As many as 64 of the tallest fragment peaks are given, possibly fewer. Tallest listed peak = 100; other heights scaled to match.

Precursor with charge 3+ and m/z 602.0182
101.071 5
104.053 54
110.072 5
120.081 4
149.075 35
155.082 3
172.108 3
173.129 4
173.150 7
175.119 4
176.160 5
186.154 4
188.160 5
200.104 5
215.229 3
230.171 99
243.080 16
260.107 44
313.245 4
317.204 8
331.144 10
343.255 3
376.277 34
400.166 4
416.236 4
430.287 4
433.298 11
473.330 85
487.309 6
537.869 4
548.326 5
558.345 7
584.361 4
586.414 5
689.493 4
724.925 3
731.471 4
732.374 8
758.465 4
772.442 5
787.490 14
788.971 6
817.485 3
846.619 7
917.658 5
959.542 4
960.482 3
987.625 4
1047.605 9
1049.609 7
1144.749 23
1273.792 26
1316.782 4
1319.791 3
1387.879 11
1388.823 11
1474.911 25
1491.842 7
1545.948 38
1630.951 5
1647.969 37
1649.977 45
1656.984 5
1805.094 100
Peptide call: MQASIEK[+229.1629]GGSLPK[+229.1629] [99%]
Elemental formula: C73[13C]8H140N18[15N]2O23S | Monoisotopic mass: 1803.0330 Da | Mass error: -0.1 ppm | Explained intensity: 45% | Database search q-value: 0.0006 | Protein's organism: Homo sapiens | Measured neutral mass: 1803.033 Da
Explained peaks:
101.071 5 Q immonium
104.053 54 M immonium
110.072 5 ?
120.081 4 ?
149.075 35 ?
155.082 3 ?
172.108 3 ?
173.129 4 ?
173.150 7 ?
175.119 4 ?
176.160 5 ?
186.154 4 ?
188.160 5 ?
200.104 5 ?
215.229 3 ?
230.171 99 cleaved tag
243.080 16 b2-17
260.107 44 b2
313.245 4 ?
317.204 8 ?
331.144 10 b3
343.255 3 ?
376.277 34 y1
400.166 4 b4-18
416.236 4 ?
430.287 4 ?
433.298 11 ?
473.330 85 y2
487.309 6 ?
537.869 4 ?
548.326 5 ?
558.345 7 ?
584.361 4 ?
586.414 5 y3
689.493 4 ?
724.925 3 ?
731.471 4 ?
732.374 8 ?
758.465 4 ?
772.442 5 ?
787.490 14 y6
788.971 6 ?
817.485 3 ?
846.619 7 ?
917.658 5 ?
959.542 4 ?
960.482 3 ?
987.625 4 ?
1047.605 9 ?
1049.609 7 ?
1144.749 23 y7
1273.792 26 y8
1316.782 4 ?
1319.791 3 ?
1387.879 11 ?
1388.823 11 ?
1474.911 25 ?
1491.842 7 ?
1545.948 38 ?
1630.951 5 ?
1647.969 37 ?
1649.977 45 ?
1656.984 5 ?
1805.094 100 ?

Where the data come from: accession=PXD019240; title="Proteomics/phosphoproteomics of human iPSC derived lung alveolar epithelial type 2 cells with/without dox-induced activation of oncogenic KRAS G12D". Derived from Homo sapiens. The sample: strain: iPSC line with NKX2-1 GFP and SFTPC tdTomato reporters; material: iPSC-derived alveolar epithelial type 2 cells; genotype: doxycycline-inducible KRAS G12D in AAVS1; extract: whole proteome; tmt mix: doxycycline vs vehicle. Peptides were produced with trypsin as the protease. The experiment used Q Exactive HF-X as its mass spectrometer. Where isotope peaks gave a fragment's charge, it was converted to its singly charged m/z.